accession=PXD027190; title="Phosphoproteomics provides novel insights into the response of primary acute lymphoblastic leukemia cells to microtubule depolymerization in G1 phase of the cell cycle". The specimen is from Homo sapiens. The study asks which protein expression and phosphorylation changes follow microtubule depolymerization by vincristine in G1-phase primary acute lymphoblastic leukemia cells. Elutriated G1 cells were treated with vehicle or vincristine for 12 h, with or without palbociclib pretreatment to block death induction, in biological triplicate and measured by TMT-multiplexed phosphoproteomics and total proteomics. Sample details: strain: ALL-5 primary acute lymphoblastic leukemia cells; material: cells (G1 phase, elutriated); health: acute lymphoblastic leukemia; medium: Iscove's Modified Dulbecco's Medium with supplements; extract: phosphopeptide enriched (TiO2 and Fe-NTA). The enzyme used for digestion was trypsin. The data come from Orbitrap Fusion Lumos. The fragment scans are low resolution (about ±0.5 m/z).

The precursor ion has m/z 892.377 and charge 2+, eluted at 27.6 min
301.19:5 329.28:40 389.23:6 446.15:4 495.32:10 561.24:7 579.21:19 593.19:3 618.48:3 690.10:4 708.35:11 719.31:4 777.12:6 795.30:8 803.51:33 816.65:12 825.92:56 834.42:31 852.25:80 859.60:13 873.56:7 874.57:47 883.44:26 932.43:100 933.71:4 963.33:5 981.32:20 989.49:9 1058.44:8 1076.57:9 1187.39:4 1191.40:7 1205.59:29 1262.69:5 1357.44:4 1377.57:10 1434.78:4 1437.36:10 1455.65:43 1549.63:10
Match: [TMT6plex]-VPS[Phospho]PLEGSEGDGDTD
Estimated confidence: almost certain, 99%
Formula: C67[13C]4H112N16[15N]O34P | Explained intensity: 76% | Cleavages seen: 11 of 14 | Protein: Pseudouridylate synthase 1 homolog (PUS1, Q9Y606) | Location: 413-427 | Residues whose order the peaks leave open: P2-S3, P4-L5, T14-D15
Labelled peaks: a1 = 301.19, b1 = 329.28, y4-H2O = 389.23, b3-H3PO4 = 495.32, y6-H2O = 561.24, y6 = 579.21, b3 = 593.19, y7-H2O = 690.10, y7 = 708.35, y8 = 795.30, b5 = 803.51, b6-H3PO4 = 834.42, y9 = 852.25, parent-H2O++ = 883.44, b6 = 932.43, y10-H2O = 963.33, y10 = 981.32, b7 = 989.49, b8-H2O = 1058.44, b8 = 1076.57, y12 = 1191.40, b9 = 1205.59, b10 = 1262.69, y14-H3PO4 = 1357.44, b11 = 1377.57, b12 = 1434.78, y14 = 1455.65, b13 = 1549.63